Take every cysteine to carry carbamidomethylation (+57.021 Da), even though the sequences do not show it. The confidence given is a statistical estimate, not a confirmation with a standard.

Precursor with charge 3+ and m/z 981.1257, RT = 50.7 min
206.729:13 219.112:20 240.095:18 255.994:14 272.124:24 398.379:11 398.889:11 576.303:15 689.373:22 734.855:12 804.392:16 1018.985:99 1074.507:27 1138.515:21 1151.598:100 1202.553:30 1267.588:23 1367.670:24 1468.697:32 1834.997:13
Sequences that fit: {"FATAEEQQPEENVTTDPLHDYTHLR": 0.90}
Mods: none
Calculated mass: 2940.3526 Da
Mass error: +0.9 ppm
Cleavages seen: 7 of 24
Measured neutral mass: 2940.355 Da
Peak assignments: 689.37 [y5], 804.39 [y6], 1151.60 [y9], 576.30 [y9^2+], 1367.67 [y11], 1468.70 [y12], 734.86 [y12^2+], 1018.99 [y17^2+], 219.11 [b2], 1074.51 [y18-NH3^2+], 1138.52 [y19-NH3^2+], 1202.55 [y20-H2O^2+], 1267.59 [y21-NH3^2+]

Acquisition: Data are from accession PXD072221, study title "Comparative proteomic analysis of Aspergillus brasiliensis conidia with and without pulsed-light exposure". The sample is from Aspergillus brasiliensis CBS 101740. Sample conditions: strain: CBS 101740; material: conidia; treatment: pulsed light; dose: 1.24 J/cm2. Digestion: trypsin. Data acquired on Q Exactive HF.